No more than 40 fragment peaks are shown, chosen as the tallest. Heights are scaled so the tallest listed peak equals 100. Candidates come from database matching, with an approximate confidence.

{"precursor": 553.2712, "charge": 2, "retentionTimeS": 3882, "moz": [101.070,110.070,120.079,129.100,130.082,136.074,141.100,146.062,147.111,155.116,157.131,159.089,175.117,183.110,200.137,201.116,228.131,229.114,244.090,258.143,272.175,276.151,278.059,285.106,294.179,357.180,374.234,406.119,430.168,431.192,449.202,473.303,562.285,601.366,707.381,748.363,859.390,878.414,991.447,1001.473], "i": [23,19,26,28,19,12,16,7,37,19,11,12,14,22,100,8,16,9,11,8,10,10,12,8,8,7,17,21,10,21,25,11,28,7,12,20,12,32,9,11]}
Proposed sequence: NIC(mmts)QQVNIK
Estimated confidence: 99%
Formula: C45H80N14O14S2
Monoisotopic mass: 1104.5420 Da
Explained intensity: 44%
Bond coverage: 5 of 8
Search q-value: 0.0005
Neutral mass: 1104.528 Da
Order not shown by the fragments: N1-I2, C3-Q4, N7-I8
Peak labels: [(147.111, "y1"), (374.234, "y3"), (473.303, "y4"), (601.366, "y5"), (878.414, "y7"), (228.131, "b2"), (129.100, "y1-H2O"), (431.192, "y7-NH3^2"), (200.137, "a2"), (406.119, "C(mmts)QQ internal"), (101.070, "Q immonium")]

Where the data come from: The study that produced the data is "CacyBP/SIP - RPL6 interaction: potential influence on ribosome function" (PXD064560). The sample originates from Mus musculus. Recorded for this sample: strain: NB2a neuroblastoma cell line; material: cell lysate. Cleaved with trypsin.